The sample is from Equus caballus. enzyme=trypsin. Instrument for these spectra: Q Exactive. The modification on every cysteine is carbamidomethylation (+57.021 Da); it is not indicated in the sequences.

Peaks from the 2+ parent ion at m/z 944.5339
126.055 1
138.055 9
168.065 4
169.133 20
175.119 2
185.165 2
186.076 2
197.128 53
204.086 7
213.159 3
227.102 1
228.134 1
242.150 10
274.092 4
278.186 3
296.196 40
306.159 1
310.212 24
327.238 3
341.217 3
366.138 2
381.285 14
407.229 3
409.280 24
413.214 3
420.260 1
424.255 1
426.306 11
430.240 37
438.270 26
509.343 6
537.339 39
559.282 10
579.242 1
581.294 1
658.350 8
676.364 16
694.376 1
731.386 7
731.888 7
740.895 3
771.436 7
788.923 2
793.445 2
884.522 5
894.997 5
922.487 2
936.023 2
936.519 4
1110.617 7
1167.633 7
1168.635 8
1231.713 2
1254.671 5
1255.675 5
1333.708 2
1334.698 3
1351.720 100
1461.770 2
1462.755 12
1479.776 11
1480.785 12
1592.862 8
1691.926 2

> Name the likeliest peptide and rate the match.
VPVIQPSGPELIVEPGTR
Match confidence: very high

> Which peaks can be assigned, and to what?
169.133: a2
175.119: y1
185.165: int VI-CO
197.128: b2
213.159: int VI
227.102: int PE
242.150: int IQ
278.186: b3-H2O
296.196: b3
310.212: int PVI
341.217: int VIQ
381.285: a4
409.280: b4
413.214: y4-NH3
430.240: y4
438.270: int PVIQ
509.343: a5
537.339: b5
559.282: y5
581.294: int PSGPEL
658.350: y6
676.364: y13++
731.386: y14-H2O++
731.888: y14-H2O++ iso1
771.436: y7
884.522: y8
894.997: y17++
936.023: precursor-NH3++
936.519: precursor-NH3++ iso1
1110.617: y10
1167.633: y11
1168.635: y11 iso1
1254.671: y12
1255.675: y12 iso1
1333.708: y13-H2O
1334.698: y13-NH3
1351.720: y13
1461.770: y14-H2O
1462.755: y14-NH3
1479.776: y14
1480.785: y14 iso1
1592.862: y15
1691.926: y16

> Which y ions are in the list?
y1, y4, y5, y6, y7, y8, y10, y11, y12, y13, y14, y15, y16 and y17.

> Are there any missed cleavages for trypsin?
Missed sites: 0.

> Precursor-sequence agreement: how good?
The theoretical m/z is 944.5306, which gives an error of +3.5 ppm.